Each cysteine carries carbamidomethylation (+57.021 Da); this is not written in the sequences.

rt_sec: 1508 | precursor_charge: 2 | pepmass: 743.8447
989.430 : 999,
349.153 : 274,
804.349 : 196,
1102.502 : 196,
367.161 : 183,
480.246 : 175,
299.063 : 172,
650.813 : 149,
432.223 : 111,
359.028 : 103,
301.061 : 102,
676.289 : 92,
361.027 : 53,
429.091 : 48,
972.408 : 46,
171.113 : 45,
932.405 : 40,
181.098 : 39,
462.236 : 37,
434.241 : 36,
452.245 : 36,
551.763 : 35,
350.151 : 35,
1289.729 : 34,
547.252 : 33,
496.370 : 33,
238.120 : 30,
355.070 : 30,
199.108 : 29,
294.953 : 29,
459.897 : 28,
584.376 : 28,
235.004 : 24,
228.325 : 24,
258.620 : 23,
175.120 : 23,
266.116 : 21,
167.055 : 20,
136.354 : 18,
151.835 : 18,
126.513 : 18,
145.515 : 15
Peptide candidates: {"EGPTLGQQEDQER": 0.99}
Elemental formula: C59H95N19O26 | Monoisotopic mass: 1485.6696 Da | Precursor error: +3.6 ppm | Share of listed intensity explained: 66% | Protein match: Na(+)/citrate cotransporter (SLC13A5, Q86YT5) | Residues: 189-201 | Organism: Homo sapiens | Order not shown by the fragments: E1-G2, P3-T4, Q11-E12
Identified fragments: 175.120 y1 | 432.223 y3 | 547.252 y4 | 676.289 y5 | 804.349 y6 | 932.405 y7 | 989.430 y8 | 1102.502 y9 | 551.763 y9++ | 650.813 y11++ | 972.408 y8-NH3 | 266.116 b3-H2O | 367.161 b4-H2O | 480.246 b5-H2O | 171.113 internal LG | 181.098 internal PT-H2O | 199.108 internal PT

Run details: The biological material was derived from Homo sapiens. Fragmentation | HCD.